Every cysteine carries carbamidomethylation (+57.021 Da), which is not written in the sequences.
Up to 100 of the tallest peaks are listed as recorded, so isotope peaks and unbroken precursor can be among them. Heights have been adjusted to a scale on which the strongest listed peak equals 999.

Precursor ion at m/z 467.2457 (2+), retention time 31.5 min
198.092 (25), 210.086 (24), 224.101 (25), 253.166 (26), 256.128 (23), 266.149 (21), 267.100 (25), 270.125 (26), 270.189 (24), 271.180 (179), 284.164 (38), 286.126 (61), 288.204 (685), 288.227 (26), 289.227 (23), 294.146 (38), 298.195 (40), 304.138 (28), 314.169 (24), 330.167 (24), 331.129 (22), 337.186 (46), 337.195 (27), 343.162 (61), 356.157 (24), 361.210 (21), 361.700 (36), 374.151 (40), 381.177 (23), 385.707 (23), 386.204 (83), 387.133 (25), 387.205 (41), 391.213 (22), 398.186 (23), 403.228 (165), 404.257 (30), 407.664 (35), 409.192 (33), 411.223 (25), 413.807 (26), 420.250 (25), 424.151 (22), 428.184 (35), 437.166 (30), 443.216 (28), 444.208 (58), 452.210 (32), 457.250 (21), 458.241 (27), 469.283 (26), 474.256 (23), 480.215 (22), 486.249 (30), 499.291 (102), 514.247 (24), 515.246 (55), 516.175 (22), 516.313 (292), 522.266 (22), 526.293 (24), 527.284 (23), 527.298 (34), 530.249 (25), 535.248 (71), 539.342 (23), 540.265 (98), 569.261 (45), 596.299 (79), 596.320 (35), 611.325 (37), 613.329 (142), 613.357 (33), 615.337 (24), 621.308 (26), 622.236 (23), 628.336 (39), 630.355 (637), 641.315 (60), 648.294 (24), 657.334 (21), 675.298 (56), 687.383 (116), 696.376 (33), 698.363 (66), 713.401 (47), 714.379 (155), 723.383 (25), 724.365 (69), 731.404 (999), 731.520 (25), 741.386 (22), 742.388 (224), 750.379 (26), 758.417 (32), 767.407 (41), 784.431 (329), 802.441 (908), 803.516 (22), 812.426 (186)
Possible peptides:
1) MATNLDIR	almost certain
Chemical formula: C38H68N12O13S
Theoretical neutral mass: 932.4750 Da
Mass error: +2.0 ppm
Share of listed intensity explained: 62%
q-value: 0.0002
Order not fixed by the main ion series: I7-R8
Assigned peaks: 271.180 = y2-NH3, 286.126 = b3-H2O, 288.204 = y2, 304.138 = b3, 343.162 = NLD internal, 386.204 = y3-NH3, 387.205 = y3-NH3 iso1, 403.228 = y3, 444.208 = TNLD internal, 458.241 = precursor-H2O 2+, 499.291 = y4-NH3, 516.313 = y4, 613.329 = y5-NH3, 630.355 = y5, 713.401 = y6-H2O, 714.379 = y6-NH3, 731.404 = y6, 784.431 = y7-H2O, 802.441 = y7

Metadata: Digest: trypsin. Measurements were performed with timsTOF Pro as the instrument.